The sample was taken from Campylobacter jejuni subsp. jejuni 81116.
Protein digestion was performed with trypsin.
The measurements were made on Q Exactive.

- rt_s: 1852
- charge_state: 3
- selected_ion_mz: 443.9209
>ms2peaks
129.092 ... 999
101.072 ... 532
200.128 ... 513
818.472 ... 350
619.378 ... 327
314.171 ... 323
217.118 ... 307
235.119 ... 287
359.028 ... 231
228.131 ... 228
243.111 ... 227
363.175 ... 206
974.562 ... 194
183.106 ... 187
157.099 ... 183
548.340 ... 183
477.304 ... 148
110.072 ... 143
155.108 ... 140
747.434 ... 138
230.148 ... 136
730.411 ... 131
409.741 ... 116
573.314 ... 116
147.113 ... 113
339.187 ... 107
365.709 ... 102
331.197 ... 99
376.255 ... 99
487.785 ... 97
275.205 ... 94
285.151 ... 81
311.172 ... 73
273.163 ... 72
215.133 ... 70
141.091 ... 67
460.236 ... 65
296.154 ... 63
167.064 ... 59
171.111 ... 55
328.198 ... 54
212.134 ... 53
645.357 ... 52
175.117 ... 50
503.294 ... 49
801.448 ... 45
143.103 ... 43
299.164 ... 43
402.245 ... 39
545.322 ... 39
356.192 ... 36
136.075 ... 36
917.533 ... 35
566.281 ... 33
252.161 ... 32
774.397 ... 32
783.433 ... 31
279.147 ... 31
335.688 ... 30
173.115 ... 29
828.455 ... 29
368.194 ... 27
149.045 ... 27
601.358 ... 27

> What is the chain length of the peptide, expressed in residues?
It has 14 residues.

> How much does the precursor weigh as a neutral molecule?
1328.741 Da, where the mass equals 3 times (m/z − 1.00728).

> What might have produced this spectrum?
{"GANIGVAQAATTKK": "99%"}

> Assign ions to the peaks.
[(147.11, "y1"), (275.21, "y2"), (376.26, "y3"), (477.30, "y4"), (548.34, "y5"), (619.38, "y6"), (747.43, "y7"), (818.47, "y8"), (409.74, "y8(2+)"), (917.53, "y9"), (974.56, "y10"), (487.79, "y10(2+)"), (243.11, "b3"), (356.19, "b4"), (230.15, "y4-H2O(2+)"), (730.41, "y7-NH3"), (365.71, "y7-NH3(2+)"), (801.45, "y8-NH3"), (101.07, "a2"), (328.20, "a4"), (331.20, "int TTK")]

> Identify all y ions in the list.
y1, y2, y3, y4, y5, y6, y7, y8, y9 and y10.

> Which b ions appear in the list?
b3 and b4.